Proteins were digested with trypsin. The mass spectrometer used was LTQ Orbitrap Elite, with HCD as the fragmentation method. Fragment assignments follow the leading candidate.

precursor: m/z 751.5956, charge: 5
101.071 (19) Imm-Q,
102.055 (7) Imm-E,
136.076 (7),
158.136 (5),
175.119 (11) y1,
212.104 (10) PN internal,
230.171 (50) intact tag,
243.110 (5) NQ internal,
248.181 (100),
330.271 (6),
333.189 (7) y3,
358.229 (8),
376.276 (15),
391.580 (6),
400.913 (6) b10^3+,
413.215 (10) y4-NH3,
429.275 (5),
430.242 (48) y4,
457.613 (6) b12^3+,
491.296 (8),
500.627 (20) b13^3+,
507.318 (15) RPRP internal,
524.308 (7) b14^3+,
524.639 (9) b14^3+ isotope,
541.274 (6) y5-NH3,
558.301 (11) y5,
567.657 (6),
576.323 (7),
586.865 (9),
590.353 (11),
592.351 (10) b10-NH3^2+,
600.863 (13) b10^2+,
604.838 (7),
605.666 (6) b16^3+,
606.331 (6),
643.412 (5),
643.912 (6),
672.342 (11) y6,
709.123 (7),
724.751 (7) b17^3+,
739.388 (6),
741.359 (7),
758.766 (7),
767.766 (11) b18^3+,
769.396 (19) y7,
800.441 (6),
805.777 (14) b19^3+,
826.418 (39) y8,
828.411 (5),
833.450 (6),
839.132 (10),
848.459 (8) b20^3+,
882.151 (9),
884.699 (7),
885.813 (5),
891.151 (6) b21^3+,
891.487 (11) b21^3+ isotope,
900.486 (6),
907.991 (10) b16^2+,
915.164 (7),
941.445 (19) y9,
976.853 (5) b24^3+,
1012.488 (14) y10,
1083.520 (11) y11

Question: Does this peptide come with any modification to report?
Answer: Yes, it is modified: a TMT 6/10/11-plex tag on the N-terminus, a TMT 6/10/11-plex tag on K17 and deamidation on N24.

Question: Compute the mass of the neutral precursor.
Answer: It is 3752.942 Da, since (m/z − 1.00728) × 5 gives that value.

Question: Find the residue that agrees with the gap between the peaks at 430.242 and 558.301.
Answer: The two peaks differ by 128.059; this matches glutamine (Q), residue mass 128.059.

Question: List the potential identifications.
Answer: (+229.16)-GPARPRPAPAIGEAEDK(+229.16)ENQQAAN(+0.98)GPNQPSAR
Confidence: firm

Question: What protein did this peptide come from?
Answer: Y-box-binding protein 3 (Ybx3, Q9JKB3), residues 284 to 315; the same sequence is also encoded elsewhere (other genes: 1).

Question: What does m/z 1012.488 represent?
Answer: The ion at m/z 1012.488 is y10, corresponding to the last 10 residues (ANGPNQPSAR), charge 1+.